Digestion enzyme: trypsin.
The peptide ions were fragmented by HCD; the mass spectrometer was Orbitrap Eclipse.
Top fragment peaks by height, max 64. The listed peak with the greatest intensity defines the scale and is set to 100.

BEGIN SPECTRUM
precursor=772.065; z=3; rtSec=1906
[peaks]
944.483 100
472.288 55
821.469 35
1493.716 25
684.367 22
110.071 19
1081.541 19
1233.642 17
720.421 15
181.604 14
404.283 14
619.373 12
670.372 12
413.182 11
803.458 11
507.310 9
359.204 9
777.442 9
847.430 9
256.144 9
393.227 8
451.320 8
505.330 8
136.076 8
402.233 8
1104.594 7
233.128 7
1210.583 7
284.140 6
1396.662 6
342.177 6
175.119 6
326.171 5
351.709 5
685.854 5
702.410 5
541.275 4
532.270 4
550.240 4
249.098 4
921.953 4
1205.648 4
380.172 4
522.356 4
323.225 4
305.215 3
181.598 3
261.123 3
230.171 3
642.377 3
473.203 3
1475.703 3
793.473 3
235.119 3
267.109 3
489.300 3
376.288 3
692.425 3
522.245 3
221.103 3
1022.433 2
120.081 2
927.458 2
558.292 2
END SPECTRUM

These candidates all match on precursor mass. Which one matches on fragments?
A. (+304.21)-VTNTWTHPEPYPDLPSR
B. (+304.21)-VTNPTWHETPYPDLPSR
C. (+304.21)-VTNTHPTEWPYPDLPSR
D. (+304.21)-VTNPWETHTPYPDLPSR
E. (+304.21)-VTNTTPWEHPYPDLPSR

(E)

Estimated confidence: 99%
What each peak is:
944.483	y8
472.288	y4
821.469	b5
1493.716	y12
684.367	y6
110.071	imm. H
1081.541	y9
1233.642	b8
720.421	b4
404.283	b1
619.373	b3
413.182	internal PWE
803.458	b5-H2O
359.204	y3
847.430	y7
256.144	internal PW-CO
505.330	b2
136.076	imm. Y
1104.594	b7
233.128	internal PY-CO
1210.583	y10
284.140	internal PW
1396.662	y11
342.177	y3-NH3
175.119	y1
326.171	internal PDL
685.854	b9²⁺
702.410	b4-H2O
541.275	y9²⁺
532.270	y9-H2O²⁺
550.240	internal PWEH
249.098	internal EH-H2O
921.953	b13²⁺
1205.648	a8
305.215	whole tag
261.123	internal PY
473.203	internal PYPD
1475.703	y12-H2O
793.473	a5
235.119	internal HP
267.109	internal EH
376.288	a1
692.425	a4
927.458	y8-NH3